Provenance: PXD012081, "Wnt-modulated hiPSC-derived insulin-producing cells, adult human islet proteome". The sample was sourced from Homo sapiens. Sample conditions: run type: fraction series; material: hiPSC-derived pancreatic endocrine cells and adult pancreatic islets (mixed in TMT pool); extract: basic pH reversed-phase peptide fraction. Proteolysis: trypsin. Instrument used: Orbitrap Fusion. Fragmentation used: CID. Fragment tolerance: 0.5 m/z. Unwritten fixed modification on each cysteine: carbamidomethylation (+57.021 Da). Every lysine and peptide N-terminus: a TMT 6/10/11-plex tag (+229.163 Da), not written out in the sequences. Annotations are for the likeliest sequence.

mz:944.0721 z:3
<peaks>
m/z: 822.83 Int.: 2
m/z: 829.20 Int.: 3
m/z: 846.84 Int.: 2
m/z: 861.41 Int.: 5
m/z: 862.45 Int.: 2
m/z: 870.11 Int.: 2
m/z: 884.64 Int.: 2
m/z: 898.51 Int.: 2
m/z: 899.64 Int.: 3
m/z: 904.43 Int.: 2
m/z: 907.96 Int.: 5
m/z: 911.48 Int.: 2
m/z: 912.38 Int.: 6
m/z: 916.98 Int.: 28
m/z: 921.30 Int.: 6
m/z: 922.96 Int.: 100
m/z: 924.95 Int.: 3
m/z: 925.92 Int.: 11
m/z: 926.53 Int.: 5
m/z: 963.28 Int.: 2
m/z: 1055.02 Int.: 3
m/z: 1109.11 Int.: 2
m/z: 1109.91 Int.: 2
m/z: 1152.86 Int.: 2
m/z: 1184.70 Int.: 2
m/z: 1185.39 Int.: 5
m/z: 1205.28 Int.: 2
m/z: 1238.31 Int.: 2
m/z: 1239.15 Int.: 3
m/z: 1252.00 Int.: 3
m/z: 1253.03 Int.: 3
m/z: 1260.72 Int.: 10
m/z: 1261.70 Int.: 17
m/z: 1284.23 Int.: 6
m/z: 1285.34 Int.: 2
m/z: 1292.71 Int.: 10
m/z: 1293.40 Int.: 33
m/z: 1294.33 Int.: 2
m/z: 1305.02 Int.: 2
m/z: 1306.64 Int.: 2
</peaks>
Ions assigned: 1293.40 (b19 2+), 916.98 (b13-H2O 2+), 925.92 (b13 2+), 861.41 (b12 2+), 1055.02 (b15 2+)
Rank 1: ESRQEEM(ox)NSQQEEEEMETDAR
Estimated probability: 90%
Mods: oxidation on M7
Formula: C106[13C]4H177N32[15N]O50S2
Bonds covered: 4 of 20
Measured neutral mass: 2829.194 Da
Order not shown by the fragments: E1-E12, M16-D19, A20-R21